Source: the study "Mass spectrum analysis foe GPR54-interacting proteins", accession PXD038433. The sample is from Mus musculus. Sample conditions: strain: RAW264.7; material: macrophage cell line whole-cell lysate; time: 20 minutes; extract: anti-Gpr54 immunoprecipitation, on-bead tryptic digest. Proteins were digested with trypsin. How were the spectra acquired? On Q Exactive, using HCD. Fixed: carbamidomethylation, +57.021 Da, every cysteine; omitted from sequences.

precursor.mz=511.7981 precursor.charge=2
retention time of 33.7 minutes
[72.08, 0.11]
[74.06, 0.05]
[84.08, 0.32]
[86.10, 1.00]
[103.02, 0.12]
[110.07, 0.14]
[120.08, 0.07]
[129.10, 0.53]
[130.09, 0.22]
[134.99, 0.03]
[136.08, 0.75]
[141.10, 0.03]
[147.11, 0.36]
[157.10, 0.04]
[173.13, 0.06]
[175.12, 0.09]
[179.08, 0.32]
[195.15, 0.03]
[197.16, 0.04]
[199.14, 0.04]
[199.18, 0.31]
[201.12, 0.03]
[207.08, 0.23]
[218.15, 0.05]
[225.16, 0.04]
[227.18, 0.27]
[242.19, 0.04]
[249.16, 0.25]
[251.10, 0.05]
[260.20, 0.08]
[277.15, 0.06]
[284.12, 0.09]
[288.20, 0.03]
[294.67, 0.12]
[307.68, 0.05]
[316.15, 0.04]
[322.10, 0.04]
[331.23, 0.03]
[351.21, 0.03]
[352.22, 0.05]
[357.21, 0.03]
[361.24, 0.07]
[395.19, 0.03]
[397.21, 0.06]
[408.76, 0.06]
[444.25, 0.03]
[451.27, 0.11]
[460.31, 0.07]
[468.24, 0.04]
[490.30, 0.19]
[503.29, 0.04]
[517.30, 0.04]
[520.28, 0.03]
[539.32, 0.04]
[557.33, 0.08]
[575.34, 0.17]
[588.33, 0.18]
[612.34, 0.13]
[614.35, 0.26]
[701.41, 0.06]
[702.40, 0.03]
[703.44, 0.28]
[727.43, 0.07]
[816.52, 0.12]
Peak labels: 147.11 y1, 260.20 y2, 361.24 y3, 460.31 y4, 575.34 y5, 703.44 y6, 352.22 y6++, 816.52 y7, 408.76 y7++, 207.08 b1, 129.10 y1-H2O, 130.09 y1-NH3, 242.19 y2-H2O, 557.33 y5-H2O, 179.08 a1, 503.29 parent-NH3++, 173.13 internal VT-CO, 201.12 internal VT, 316.15 internal DVT, 357.21 internal LKD, 444.25 internal KDVT, 72.08 Imm-V, 74.06 Imm-T, 84.08 Imm-K-NH3, 86.10 Imm-L/I, 136.08 Imm-Y
Suggested sequence: [+43.0058]-YLKDVTLK
Estimated probability: 0.90
Mods: carbamylation on the N-terminus
Elemental formula: C47H79N11O14
Mass error: +0.8 ppm
Matched intensity: 61%
Neutral mass: 1021.582 Da
Order not shown by the fragments: none